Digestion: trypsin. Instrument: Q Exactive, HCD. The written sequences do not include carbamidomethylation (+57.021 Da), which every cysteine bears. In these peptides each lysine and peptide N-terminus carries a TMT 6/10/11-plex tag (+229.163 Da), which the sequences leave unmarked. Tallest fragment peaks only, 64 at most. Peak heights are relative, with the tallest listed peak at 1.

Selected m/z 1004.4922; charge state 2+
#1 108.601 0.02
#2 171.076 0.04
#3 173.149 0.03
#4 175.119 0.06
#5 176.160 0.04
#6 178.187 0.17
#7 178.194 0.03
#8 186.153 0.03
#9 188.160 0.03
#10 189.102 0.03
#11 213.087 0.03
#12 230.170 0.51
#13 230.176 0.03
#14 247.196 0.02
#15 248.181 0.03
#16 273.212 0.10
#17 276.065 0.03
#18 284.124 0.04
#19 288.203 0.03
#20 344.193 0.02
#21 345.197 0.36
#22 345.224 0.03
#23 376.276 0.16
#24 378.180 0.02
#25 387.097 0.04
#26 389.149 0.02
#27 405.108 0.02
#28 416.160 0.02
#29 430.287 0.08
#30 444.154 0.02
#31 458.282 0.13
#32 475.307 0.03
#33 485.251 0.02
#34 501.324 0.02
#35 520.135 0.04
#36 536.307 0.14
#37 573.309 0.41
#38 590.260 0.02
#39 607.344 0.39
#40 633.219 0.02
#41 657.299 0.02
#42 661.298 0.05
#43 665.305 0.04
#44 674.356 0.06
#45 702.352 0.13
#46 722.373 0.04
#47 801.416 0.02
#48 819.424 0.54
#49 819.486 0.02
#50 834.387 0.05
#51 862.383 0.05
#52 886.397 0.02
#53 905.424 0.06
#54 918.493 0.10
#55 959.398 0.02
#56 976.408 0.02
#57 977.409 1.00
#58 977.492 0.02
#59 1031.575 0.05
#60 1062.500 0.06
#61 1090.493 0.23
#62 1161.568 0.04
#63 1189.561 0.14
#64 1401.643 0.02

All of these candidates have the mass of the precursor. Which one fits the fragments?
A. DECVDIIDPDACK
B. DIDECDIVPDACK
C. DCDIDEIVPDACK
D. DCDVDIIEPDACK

Result: B, DIDECDIVPDACK.

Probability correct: 0.99
Fragment ions: 977.409 -> b(6), 819.424 -> y(5), 230.170 -> cleaved tag, 573.309 -> b(3), 607.344 -> y(3), 345.197 -> b(1), 1090.493 -> b(7), 376.276 -> y(1), 1189.561 -> b(8), 536.307 -> y(2), 702.352 -> b(4), 458.282 -> b(2), 918.493 -> y(6), 430.287 -> a(2), 1062.500 -> a(7), 674.356 -> a(4), 834.387 -> a(5), 1031.575 -> y(7), 862.383 -> b(5), 284.124 -> int(PDA), 520.135 -> int(DECD), 722.373 -> y(4), 387.097 -> int(DEC-H2O), 1161.568 -> a(8), 276.065 -> int(CD), 213.087 -> int(PD), 1401.643 -> b(10), 389.149 -> int(CDI), 959.398 -> b(6)-H2O, 405.108 -> int(DEC), 444.154 -> int(PDAC), 801.416 -> y(5)-H2O